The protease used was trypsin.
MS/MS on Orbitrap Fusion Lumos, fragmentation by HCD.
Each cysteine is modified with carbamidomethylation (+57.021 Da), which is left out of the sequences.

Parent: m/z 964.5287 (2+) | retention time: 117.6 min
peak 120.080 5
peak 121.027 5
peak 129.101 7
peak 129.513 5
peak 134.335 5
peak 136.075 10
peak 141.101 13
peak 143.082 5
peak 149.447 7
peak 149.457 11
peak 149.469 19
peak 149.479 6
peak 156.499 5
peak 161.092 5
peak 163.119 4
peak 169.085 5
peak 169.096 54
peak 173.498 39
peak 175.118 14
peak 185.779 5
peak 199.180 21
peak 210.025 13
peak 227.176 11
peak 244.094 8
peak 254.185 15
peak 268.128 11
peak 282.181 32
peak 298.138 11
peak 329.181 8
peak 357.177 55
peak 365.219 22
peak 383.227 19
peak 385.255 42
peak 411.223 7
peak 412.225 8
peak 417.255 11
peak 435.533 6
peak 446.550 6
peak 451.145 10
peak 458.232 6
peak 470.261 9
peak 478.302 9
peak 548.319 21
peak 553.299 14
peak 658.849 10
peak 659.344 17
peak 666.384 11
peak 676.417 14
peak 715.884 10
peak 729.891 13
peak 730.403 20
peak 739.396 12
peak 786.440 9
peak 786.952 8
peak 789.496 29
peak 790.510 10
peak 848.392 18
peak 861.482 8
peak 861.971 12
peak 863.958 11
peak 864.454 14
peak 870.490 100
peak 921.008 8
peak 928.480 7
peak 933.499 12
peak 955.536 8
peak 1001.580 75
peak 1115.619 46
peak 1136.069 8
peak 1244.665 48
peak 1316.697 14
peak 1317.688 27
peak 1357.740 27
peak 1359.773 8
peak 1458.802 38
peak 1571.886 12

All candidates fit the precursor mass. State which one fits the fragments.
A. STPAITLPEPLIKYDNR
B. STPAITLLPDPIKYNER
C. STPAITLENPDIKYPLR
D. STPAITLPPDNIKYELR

C. Compare the matched b and y ions: 11 for A, 11 for B, 17 for C and 11 for D.

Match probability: 0.99
Fragment annotation:
870.490,y15(2+)
1001.580,y8
357.177,b4
169.096,internal PA
1244.665,y10
1115.619,y9
385.255,y3
1458.802,y12
282.181,internal PAI
789.496,y6
1357.740,y11
548.319,y4
383.227,internal TPAI
175.118,y1
553.299,b6-H2O
676.417,y5
729.891,y12(2+)
141.101,internal PA-CO
861.971,y15-NH3(2+)
1571.886,y13
666.384,b7-H2O
268.128,b3-H2O
136.075,imm(Y)
470.261,b5
786.440,y13(2+)
861.482,y15-H2O(2+)
955.536,precursor-H2O(2+)
329.181,a4
921.008,y16(2+)
244.094,internal EN
161.092,a2